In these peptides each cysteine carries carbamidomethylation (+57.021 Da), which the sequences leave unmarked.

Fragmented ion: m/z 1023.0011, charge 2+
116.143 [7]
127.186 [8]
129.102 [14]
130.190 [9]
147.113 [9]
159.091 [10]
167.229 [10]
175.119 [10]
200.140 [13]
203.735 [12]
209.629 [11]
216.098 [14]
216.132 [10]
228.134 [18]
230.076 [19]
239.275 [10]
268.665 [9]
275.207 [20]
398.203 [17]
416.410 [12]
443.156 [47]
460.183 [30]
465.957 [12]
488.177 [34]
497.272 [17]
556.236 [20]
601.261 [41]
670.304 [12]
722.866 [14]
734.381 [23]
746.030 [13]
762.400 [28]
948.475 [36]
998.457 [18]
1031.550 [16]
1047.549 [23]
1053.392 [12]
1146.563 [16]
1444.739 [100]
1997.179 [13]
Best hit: [Glu->pyro-Glu]-EFDNLPSNVVWGTDVDKK
Estimated confidence: about even
Other contenders: none found
Observed mass: 2043.988 Da
Labelled peaks: y1-H2O 129.10 | y1 147.11 | immonium W 159.09 | int NL-CO 200.14 | int NL 228.13 | int DN 230.08 | y2 275.21 | int PSNV 398.20 | a4 460.18 | b4 488.18 | int PSNVV 497.27 | b5 601.26 | y13++ 722.87 | y7 762.40 | y8 948.48 | b9 998.46 | y9 1047.55 | y13 1444.74

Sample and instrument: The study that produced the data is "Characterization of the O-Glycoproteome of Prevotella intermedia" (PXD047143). Organism of origin: Prevotella intermedia ATCC 25611 = DSM 20706. The sample: strain: ATCC 25611. The peptides come from proteins digested with trypsin. Acquisition was done on Orbitrap Fusion Lumos.